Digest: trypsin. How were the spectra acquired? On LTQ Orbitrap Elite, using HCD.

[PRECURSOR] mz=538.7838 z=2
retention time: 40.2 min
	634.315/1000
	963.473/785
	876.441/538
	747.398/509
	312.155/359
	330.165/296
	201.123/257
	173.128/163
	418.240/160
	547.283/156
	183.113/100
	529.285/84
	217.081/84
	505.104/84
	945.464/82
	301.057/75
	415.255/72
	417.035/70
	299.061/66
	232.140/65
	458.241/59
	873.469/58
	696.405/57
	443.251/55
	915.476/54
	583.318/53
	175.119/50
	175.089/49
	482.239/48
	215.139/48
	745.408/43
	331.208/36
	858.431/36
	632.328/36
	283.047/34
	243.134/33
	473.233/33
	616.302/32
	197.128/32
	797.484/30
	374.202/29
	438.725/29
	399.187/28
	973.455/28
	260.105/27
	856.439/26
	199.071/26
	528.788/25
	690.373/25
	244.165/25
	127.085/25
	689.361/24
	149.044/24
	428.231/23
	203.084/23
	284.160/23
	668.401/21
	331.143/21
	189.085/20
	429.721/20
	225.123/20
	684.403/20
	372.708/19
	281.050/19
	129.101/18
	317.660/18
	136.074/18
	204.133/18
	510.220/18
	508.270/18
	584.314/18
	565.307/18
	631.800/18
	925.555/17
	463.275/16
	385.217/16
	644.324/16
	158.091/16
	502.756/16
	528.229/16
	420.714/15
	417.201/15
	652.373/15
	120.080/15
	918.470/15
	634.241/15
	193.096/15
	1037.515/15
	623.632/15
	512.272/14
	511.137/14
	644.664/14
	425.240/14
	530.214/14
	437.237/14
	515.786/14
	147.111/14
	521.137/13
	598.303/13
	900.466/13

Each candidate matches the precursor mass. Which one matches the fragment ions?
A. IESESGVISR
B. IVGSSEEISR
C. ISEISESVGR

C

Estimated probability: 99%
Interpreted peaks: y(1) = 175.119, y(2) = 232.140, y(3) = 331.208, y(4) = 418.240, y(5) = 547.283, y(6) = 634.315, y(6)^2+ = 317.660, y(7) = 747.398, y(7)^2+ = 374.202, y(8) = 876.441, y(8)^2+ = 438.725, y(9) = 963.473, y(9)^2+ = 482.239, b(2) = 201.123, b(3) = 330.165, b(4) = 443.251, y(1)-17 = 158.091, y(6)-18 = 616.302, y(8)-18 = 858.431, y(8)-18^2+ = 429.721, y(9)-18 = 945.464, y(9)-18^2+ = 473.233, b(2)-18 = 183.113, b(3)-18 = 312.155, b(4)-18 = 425.240, b(5)-18 = 512.272, a(2) = 173.128, a(4) = 415.255, int(SE-28) = 189.085, int(SE-18) = 199.071, int(EI-28) = 215.139, int(SE) = 217.081, int(EI-18) = 225.123, int(EI) = 243.134, int(SEIS) = 417.201
Further peaks fit a co-eluting peptide: LRDPTLPEKIDEGK/3 at m/z 537.63, with y(1) = 147.111, y(2) = 204.133, b(3) = 385.217, b(5) = 583.318, b(6) = 696.405, y(8) = 915.476